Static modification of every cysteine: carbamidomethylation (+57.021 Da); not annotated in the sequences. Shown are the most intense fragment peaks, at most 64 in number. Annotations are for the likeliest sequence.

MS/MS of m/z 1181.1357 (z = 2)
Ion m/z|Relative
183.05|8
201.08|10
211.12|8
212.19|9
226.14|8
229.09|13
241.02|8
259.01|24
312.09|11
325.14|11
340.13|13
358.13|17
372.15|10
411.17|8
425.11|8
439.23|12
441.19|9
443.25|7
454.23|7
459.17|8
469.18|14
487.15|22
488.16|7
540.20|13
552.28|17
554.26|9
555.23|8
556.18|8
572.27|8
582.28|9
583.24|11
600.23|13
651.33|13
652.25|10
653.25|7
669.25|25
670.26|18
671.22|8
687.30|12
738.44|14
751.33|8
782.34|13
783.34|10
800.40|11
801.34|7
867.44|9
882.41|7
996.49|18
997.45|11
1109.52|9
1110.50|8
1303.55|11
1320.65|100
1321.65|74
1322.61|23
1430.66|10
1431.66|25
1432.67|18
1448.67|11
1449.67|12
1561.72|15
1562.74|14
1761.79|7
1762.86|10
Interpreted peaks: 201.08 a2, 211.12 b2-H2O, 212.19 y2, 229.09 b2, 325.14 y3, 340.13 b3-H2O, 358.13 b3, 439.23 y4, 459.17 a4, 469.18 b4-H2O, 487.15 b4, 488.16 b4 isotope, 552.28 y5, 572.27 a5, 582.28 b5-H2O, 583.24 b5-NH3, 600.23 b5, 651.33 y6, 669.25 b6-H2O, 687.30 b6, 738.44 y7, 782.34 b7-H2O, 800.40 b7, 801.34 b7 isotope, 867.44 y8, 996.49 y9, 997.45 y9 isotope, 1303.55 y12-NH3, 1320.65 y12, 1321.65 y12 isotope, 1430.66 y13-H2O, 1431.66 y13-NH3, 1432.67 y13-NH3 isotope, 1448.67 y13, 1449.67 y13 isotope, 1561.72 y14, 1562.74 y14 isotope, 1761.79 y16
Sequence: EVEEISLLQPQVEESVLNLGK(+8.01)
Confidence in the match: 99%
Modified residues: a heavy SILAC label on K21 | Calculated mass: 2360.2566 Da | Error: +0.1 ppm | Bonds covered: 16 of 20 | Protein match: Nucleolar protein 56 (NOP56, O00567) | Position in protein: 21-41 | Measured neutral mass: 2360.257 Da | Order not shown by the fragments: E1-V2, P10-V12, G20-K21

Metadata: This sample is of Homo sapiens origin. Measured on Orbitrap Fusion. The fragment scans are low resolution (about ±0.5 m/z).